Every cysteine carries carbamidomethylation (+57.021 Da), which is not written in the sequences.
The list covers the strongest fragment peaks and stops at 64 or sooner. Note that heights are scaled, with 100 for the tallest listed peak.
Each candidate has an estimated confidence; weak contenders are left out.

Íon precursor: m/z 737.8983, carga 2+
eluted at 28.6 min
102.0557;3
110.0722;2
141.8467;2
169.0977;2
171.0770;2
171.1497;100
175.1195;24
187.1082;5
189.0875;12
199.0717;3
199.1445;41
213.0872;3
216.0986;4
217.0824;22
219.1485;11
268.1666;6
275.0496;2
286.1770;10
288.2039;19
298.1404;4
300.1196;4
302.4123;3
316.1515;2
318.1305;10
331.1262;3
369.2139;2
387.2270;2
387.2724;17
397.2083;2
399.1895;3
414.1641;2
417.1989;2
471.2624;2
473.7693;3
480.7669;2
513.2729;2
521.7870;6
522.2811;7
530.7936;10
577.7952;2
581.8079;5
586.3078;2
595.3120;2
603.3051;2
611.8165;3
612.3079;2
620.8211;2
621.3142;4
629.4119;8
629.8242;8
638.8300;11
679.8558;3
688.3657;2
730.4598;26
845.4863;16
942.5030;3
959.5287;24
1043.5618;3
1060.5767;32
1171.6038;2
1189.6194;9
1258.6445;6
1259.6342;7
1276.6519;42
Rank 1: VVSETNDTK(+114.04)VLR (confidence 99%)
Molecular formula: C61H107N19O23
Monoisotopic mass: 1473.7787 Da
Error: +2.3 ppm
Share of listed intensity explained: 89%
Cleavages seen: 11 of 11
Protein: Keratin, type I cytoskeletal 18 (KRT18, P05783)
Protein's organism: Homo sapiens
Neutral mass: 1473.782 Da
Fragment annotation: 175.1195 is y1+ | 288.2039 is y2+ | 387.2724 is y3+ | 629.4119 is y4+ | 730.4598 is y5+ | 845.4863 is y6+ | 959.5287 is y7+ | 1060.5767 is y8+ | 530.7936 is y8++ | 1189.6194 is y9+ | 595.3120 is y9++ | 1276.6519 is y10+ | 638.8300 is y10++ | 688.3657 is y11++ | 199.1445 is b2+ | 286.1770 is b3+ | 942.5030 is y7-NH3+ | 471.2624 is y7-H2O++ | 521.7870 is y8-H2O++ | 522.2811 is y8-NH3++ | 1171.6038 is y9-H2O+ | 586.3078 is y9-H2O++ | 1258.6445 is y10-H2O+ | 1259.6342 is y10-NH3+ | 629.8242 is y10-H2O++ | 679.8558 is y11-NH3++ | 268.1666 is b3-H2O+ | 397.2083 is b4-H2O+ | 171.1497 is a2+ | 169.0977 is internal VS-H2O | 187.1082 is internal VS | 189.0875 is internal SE-CO | 199.0717 is internal SE-H2O | 216.0986 is internal TN | 217.0824 is internal SE | 298.1404 is internal VSE-H2O | 300.1196 is internal SET-H2O | 316.1515 is internal VSE | 318.1305 is internal SET | 331.1262 is internal TND | 417.1989 is internal VSET | 102.0557 is E immonium

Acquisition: The sample was taken from Homo sapiens. Sample details: strain: U2OS; material: cells; treatment: MG132 (proteasome inhibitor); dose: 10 µM; time: 4 h; medium: DMEM with 10% fetal bovine serum; extract: diGly (K-ε-GG) antibody enrichment; fraction: pool P1. The sample was digested using trypsin. Fragmentation was carried out by HCD, with Q Exactive as the instrument.